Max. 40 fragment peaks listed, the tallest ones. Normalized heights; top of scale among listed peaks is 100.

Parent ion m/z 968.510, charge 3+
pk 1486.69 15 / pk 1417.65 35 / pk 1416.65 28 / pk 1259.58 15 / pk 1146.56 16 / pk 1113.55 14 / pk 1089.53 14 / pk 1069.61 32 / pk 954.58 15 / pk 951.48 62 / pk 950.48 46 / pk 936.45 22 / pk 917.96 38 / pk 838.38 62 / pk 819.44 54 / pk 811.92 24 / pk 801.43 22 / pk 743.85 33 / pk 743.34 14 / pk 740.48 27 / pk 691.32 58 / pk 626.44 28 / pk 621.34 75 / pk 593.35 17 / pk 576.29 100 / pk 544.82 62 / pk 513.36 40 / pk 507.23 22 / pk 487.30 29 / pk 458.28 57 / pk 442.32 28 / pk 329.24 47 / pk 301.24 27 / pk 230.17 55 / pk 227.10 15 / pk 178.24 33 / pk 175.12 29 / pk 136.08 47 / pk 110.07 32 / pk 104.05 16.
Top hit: (tmt)-VIAINVDDPDAANYN(deam)DINDVK(tmt)R
Confidence: moderate
Other contenders: (tmt)-VIAINVDDPDAAN(deam)YNDINDVK(tmt)R, very weak
Taxon: Felis catus
Marked peaks for the first candidate: 175.12 (y1), 487.30 (y6²⁺), 544.82 (y7²⁺), 811.92 (y12²⁺), 917.96 (y14²⁺), 329.24 (b1), 442.32 (b2), 513.36 (b3), 626.44 (b4), 740.48 (b5), 954.58 (b7), 1069.61 (b8), 301.24 (a1), 136.08 (immonium Y), 230.17 (cleaved tag)

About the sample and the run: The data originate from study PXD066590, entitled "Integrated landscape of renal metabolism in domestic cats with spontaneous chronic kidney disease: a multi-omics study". Species sampled: Felis catus. Sample details: material: kidney cortex. Protease: trypsin. The measurements were made on Orbitrap Fusion Lumos.